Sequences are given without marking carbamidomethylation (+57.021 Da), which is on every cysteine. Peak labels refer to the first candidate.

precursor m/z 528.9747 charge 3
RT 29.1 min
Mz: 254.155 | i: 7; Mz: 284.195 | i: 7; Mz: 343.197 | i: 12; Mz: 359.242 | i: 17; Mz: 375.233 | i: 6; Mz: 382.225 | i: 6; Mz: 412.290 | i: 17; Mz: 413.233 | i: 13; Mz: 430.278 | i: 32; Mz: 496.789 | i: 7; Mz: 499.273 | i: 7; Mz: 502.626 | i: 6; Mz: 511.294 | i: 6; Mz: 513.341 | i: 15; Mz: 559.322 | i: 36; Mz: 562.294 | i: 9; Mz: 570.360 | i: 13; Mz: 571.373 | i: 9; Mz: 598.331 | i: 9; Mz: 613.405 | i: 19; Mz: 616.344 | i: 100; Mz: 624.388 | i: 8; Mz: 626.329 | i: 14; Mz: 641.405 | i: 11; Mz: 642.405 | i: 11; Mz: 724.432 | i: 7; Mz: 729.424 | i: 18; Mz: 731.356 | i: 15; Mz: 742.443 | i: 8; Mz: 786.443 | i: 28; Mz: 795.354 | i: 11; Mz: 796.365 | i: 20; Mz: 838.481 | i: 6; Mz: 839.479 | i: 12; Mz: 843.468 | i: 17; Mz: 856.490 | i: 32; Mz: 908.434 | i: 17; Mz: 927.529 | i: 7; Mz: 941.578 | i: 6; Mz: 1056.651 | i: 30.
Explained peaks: 616.344 y6, 559.322 y5, 856.490 b10, 430.278 y4, 786.443 y8, 613.405 a7, 729.424 y7, 843.468 y9, 412.290 b4, 359.242 y3, 513.341 b5, 413.233 y9-H2O++, 570.360 b6, 641.405 b7, 598.331 y6-H2O, 742.443 b8, 284.195 internal-ALV, 499.273 y11-H2O++, 724.432 b8-H2O, 838.481 b10-H2O
First choice: KALVTGATGGLGEAIAR - 99%
Formula: C68H121N21O22; Calculated monoisotopic mass: 1583.8995 Da; Intensity explained: 65%; Bond coverage: 11 of 16; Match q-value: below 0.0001; Protein match: 3-oxoacyl-[acyl-carrier-protein] reductase (fabG, Q57EQ9); Position in protein: 8-24; Species: Brucella abortus; Neutral mass: 1583.902 Da

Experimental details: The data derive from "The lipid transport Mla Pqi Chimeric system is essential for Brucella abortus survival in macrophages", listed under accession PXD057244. Sampled organism(s): Brucella abortus. The sample: material: cell lysate; extract: Strep-tag affinity pull-down of MpcA (MagStrep XT beads). Digest: trypsin. The measurements were made on timsTOF Pro.